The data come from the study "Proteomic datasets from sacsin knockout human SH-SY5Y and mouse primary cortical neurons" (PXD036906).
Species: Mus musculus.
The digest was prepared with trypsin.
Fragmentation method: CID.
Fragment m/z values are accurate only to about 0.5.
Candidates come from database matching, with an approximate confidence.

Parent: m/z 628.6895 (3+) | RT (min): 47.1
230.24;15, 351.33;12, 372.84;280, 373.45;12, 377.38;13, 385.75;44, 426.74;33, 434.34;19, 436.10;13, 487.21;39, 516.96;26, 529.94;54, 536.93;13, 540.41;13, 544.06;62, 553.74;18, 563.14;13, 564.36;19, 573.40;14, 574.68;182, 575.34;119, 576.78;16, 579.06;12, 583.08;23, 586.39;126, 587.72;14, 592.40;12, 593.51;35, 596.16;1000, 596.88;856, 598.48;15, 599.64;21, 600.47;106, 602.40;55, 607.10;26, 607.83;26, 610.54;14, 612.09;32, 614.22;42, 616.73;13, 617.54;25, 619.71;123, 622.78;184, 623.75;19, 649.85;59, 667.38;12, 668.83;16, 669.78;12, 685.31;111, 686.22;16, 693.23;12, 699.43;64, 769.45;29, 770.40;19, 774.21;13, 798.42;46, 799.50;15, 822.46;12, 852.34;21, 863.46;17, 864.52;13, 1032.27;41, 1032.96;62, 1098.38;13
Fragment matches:
487.21	y5
586.39	y6
685.31	y7
798.42	y8
516.96	y10++
852.34	b3
426.74	b3++
600.47	b6++
699.43	b8++
769.45	b10-H2O++
622.78	precursor-H2O+++
686.22	y7 isotope
799.50	y8 isotope
Possible sequences:
1. [+229.1629]-K[+229.1629]NC[+47.9847]PHIVVGTPGR - probable
Mods: a TMT 6/10/11-plex tag on the N-terminus, a TMT 6/10/11-plex tag on K1 and trioxidation on C3
Formula: C75[13C]8H140N22[15N]2O23S
Calculated monoisotopic mass: 1883.0453 Da
Error: +0.7 ppm
Explained intensity: 19%
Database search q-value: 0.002
Species: Mus musculus